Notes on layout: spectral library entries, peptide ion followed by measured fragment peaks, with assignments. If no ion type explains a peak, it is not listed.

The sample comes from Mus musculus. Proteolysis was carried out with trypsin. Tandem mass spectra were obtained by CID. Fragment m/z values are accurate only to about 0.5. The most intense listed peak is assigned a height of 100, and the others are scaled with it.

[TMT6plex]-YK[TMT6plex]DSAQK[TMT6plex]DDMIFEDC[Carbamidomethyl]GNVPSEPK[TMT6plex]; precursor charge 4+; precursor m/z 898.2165
376.34 (3) y1+
393.98 (17) y5++
433.45 (6) b3++
473.33 (26) y2+
474.42 (6) y2+ isotope
768.39 (2) y5-H2O+
786.49 (100) y5+
787.54 (37) y5+ isotope
812.43 (2) b8++
885.39 (3) y6+
1039.78 (12) b21+++ or y8-NH3+
1187.88 (5) b14++
1403.04 (48) b18++
Probability correct: 0.99